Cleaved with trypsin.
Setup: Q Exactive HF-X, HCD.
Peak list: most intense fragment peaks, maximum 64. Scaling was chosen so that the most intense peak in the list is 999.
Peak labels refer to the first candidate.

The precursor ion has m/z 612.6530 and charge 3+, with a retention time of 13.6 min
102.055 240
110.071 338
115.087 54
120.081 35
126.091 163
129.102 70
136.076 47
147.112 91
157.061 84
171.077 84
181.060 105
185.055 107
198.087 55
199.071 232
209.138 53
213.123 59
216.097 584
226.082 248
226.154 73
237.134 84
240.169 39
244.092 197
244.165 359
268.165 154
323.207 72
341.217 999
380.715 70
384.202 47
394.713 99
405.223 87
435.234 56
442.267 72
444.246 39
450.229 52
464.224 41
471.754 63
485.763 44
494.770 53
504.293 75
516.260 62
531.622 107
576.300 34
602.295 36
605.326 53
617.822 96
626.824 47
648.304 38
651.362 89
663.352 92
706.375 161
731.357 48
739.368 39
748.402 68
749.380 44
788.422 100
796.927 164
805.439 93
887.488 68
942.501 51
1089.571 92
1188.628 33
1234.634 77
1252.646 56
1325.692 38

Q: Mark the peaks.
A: 147.112 y1 | 244.165 y2 | 341.217 y3 | 442.267 y4 | 605.326 y5 | 706.375 y6 | 805.439 y7 | 942.501 y8 | 471.754 y8^2+ | 1089.571 y9 | 1188.628 y10 | 1325.692 y11 | 663.352 y11^2+ | 748.402 y12^2+ | 796.927 y13^2+ | 531.622 y13^3+ | 244.092 b2 | 648.304 b5 | 516.260 b8^2+ | 129.102 y1-18 | 226.154 y2-18 | 323.207 y3-18 | 213.123 y4-17^2+ | 788.422 y7-17 | 394.713 y7-17^2+ | 226.082 b2-18 | 739.368 b12-18^2+ | 216.097 a2 | 209.138 int HV-28 | 237.134 int HV | 240.169 int PK(ac)-28 | 268.165 int PK(ac) | 384.202 int HVF | 405.223 int PK(ac)H | 504.293 int PK(ac)HV | 651.362 int PK(ac)HVF | 102.055 immonium E | 110.071 immonium H | 120.081 immonium F | 126.091 immonium K(ac)-17 | 136.076 immonium Y

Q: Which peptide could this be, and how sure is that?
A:
1. NEPK(ac)HVFHVTYTPPK - 0.99